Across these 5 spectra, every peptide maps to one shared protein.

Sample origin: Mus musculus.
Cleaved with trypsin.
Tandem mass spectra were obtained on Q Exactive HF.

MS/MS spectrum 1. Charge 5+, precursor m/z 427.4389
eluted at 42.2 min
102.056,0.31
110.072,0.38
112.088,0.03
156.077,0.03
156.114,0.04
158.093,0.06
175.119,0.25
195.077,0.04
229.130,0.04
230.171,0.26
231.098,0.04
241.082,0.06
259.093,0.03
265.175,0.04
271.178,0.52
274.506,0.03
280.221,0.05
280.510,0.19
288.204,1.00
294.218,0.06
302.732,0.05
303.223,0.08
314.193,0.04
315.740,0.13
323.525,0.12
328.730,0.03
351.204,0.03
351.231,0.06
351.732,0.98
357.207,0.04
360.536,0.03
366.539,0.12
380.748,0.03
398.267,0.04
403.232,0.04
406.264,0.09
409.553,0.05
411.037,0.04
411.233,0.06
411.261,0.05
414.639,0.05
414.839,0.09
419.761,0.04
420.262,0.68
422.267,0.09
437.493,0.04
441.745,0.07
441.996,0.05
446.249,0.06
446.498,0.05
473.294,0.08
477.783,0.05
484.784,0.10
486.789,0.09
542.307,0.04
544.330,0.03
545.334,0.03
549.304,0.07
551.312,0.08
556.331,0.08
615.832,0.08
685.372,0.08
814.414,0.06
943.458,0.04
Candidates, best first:
* (tmt)-K(tmt)N(deam)HEEEM(ox)K(tmt)DLR (99%)
Peak labels: 288.204 (y2), 351.732 (b2^2+), 420.262 (b3^2+), 271.178 (y2-17), 110.072 (immonium H), 102.056 (immonium E), 230.171 (intact tag), 175.119 (y1), 280.510 (b3^3+), 366.539 (b5^3+), 323.525 (b4^3+), 484.784 (b4^2+), 414.839 (precursor-64^5+ isotope), 473.294 (internal K(tmt)D), 549.304 (b5^2+), 294.218 (b1^2+), 241.082 (internal EE-18), 158.093 (y1-17), 409.553 (b6^3+), 411.261 (b3-18^2+), 414.639 (precursor-64^5+), 403.232 (y3), 231.098 (internal EE-28), 380.748 (y4^2+), 112.088 (immonium R-17), 259.093 (internal EE)

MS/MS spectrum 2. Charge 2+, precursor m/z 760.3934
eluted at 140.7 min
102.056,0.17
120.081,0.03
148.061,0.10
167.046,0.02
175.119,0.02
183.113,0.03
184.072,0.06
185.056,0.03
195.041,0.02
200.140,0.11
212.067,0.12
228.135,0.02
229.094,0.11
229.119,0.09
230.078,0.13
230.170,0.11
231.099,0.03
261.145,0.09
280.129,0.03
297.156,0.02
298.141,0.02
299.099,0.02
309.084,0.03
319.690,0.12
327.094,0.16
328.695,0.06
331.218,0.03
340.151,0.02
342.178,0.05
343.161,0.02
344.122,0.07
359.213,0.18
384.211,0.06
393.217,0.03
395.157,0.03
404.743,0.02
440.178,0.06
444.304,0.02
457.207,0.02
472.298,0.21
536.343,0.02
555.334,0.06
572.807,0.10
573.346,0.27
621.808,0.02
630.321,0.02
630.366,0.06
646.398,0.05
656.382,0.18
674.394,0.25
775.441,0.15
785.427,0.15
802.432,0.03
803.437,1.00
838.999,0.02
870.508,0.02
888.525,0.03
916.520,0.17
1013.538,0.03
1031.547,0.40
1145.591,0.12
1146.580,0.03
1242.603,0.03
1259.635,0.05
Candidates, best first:
* (tmt)-ELTTEIDNNIE (99%)
Peak labels: 803.437 (b5), 1031.547 (b7), 573.346 (b3), 674.394 (b4), 472.298 (b2), 656.382 (b4-18), 359.213 (b1), 102.056 (immonium E), 916.520 (b6), 775.441 (a5), 785.427 (b5-18), 230.078 (internal DN), 1145.591 (b8), 200.140 (internal NI-28), 229.094 (internal NN), 230.170 (intact tag), 148.061 (y1), 261.145 (y2), 229.119 (internal ID), 344.122 (internal DNN), 555.334 (b3-18), 342.178 (internal NNI), 646.398 (a4), 1259.635 (b9), 1242.603 (b9-17), 888.525 (a6), 231.099 (internal TE), 1013.538 (b7-18), 331.218 (a1), 343.161 (internal IDN), 444.304 (a2), 228.135 (internal NI), 457.207 (internal IDNN)

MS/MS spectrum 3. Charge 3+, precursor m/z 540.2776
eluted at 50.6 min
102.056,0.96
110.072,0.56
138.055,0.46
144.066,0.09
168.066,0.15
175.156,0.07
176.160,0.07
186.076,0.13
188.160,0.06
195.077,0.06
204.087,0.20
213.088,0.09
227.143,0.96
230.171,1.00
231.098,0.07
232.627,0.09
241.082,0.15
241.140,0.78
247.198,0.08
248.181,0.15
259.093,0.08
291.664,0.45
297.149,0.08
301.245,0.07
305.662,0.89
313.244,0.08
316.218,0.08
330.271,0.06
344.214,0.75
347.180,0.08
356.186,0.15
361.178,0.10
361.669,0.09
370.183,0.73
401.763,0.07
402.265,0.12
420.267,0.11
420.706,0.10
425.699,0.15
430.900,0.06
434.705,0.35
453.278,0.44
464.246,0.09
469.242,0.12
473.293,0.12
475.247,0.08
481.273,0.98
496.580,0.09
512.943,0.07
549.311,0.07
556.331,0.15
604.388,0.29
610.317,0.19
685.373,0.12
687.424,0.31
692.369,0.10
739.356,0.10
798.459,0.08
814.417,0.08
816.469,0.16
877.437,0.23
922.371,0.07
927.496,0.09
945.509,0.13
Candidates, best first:
* (tmt)-NHEEEM(ox)K(tmt)DL (95%)
Peak labels: 230.171 (intact tag), 481.273 (b2), 102.056 (immonium E), 305.662 (b3^2+), 241.140 (b2^2+), 344.214 (b1), 370.183 (b4^2+), 110.072 (immonium H), 453.278 (a2), 434.705 (b5^2+), 687.424 (y4-64), 604.388 (y3), 610.317 (b3), 816.469 (y5-64), 425.699 (b5-18^2+), 241.082 (internal EE-18), 945.509 (y6-64), 473.293 (internal K(tmt)D), 739.356 (b4), 361.178 (b4-18^2+), 464.246 (b2-17), 232.627 (b2-17^2+), 361.669 (b4-17^2+), 297.149 (b3-17^2+), 316.218 (a1), 259.093 (internal EE), 231.098 (internal EE-28)

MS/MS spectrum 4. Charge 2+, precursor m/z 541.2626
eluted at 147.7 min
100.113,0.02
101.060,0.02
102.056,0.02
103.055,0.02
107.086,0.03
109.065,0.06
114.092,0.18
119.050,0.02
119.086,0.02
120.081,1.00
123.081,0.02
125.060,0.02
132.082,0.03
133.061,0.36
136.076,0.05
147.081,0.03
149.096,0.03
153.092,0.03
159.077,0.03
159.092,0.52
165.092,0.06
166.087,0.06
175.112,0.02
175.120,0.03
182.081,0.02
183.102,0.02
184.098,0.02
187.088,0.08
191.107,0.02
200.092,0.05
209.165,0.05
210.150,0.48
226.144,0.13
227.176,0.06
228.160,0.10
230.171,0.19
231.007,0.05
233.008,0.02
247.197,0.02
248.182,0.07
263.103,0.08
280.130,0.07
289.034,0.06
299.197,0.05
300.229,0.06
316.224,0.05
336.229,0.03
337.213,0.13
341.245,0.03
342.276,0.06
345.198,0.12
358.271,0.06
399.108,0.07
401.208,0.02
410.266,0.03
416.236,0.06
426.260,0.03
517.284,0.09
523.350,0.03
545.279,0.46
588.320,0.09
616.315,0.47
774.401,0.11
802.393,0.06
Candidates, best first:
* (tmt)-DAEAWFN (95%)
Peak labels: 120.081 (immonium F), 159.092 (immonium W), 616.315 (b4), 545.279 (b3), 133.061 (y1), 230.171 (intact tag), 345.198 (b1), 774.401 (a5), 517.284 (a3), 588.320 (a4), 263.103 (y2-17), 280.130 (y2), 802.393 (b5), 416.236 (b2), 102.056 (immonium E)

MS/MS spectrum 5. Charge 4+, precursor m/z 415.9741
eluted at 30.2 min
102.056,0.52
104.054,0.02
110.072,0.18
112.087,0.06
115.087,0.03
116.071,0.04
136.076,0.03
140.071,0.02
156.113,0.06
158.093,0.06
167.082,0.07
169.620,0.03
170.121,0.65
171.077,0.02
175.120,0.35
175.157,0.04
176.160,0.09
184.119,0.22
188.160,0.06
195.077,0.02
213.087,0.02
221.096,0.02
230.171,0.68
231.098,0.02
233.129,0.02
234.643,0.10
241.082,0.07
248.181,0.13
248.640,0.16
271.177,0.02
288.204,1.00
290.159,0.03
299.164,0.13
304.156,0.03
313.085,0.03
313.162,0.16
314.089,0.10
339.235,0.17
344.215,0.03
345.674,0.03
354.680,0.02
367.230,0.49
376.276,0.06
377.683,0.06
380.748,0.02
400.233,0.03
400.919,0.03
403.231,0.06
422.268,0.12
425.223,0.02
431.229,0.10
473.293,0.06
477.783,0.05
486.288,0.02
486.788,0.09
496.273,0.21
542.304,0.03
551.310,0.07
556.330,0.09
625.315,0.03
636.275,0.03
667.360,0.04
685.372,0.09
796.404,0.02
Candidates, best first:
* (tmt)-HEEEM(ox)K(tmt)DLR (99%)
Peak labels: 288.204 (y2), 230.171 (intact tag), 102.056 (immonium E), 367.230 (b1), 175.120 (y1), 184.119 (b1^2+), 496.273 (b2), 110.072 (immonium H), 339.235 (a1), 313.162 (b3^2+), 248.640 (b2^2+), 158.093 (y1-17), 377.683 (b4^2+), 473.293 (internal K(tmt)D), 112.087 (immonium R-17), 403.231 (y3), 625.315 (b3), 304.156 (b3-18^2+), 380.748 (y4^2+), 271.177 (y2-17), 104.054 (immonium M)

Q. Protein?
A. Keratin, type I cytoskeletal 10 (KRT10, P13645, Homo sapiens).

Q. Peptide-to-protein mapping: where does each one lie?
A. KNHEEEMKDLR (285-295), NHEEEMKDL (286-294), HEEEMKDLR (287-295), DAEAWFN (335-341), ELTTEIDNNIE (346-356).

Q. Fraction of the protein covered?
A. 29 of 584 residues (5%).